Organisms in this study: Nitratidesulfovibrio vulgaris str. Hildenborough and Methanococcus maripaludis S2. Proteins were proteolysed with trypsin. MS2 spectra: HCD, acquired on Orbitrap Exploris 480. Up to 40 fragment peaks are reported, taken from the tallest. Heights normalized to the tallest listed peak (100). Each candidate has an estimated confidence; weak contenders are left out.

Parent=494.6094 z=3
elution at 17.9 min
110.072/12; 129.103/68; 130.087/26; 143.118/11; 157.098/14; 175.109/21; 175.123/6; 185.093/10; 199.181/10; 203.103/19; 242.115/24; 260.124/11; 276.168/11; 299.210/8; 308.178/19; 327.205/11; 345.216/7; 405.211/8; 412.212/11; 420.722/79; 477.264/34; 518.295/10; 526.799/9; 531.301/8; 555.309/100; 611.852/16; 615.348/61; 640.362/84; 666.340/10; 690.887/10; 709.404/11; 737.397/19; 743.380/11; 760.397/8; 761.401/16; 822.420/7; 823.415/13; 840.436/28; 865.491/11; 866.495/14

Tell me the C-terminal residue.
Residue: arginine (R).

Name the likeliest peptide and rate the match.
1) TTGIGVLPPDEARR [near certain]

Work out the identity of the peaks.
129.103 [int(GV-CO)], 157.098 [int(GV)], 175.109 [a2], 185.093 [b2-H2O], 203.103 [b2], 242.115 [b3-H2O], 260.124 [b3], 327.205 [int(GIGV)], 420.722 [y7²⁺], 477.264 [y8²⁺], 526.799 [y9²⁺], 531.301 [y4], 555.309 [y10²⁺], 611.852 [y11²⁺], 640.362 [y12²⁺], 690.887 [y13²⁺], 743.380 [y6], 822.420 [y7-H2O], 823.415 [y7-NH3], 840.436 [y7]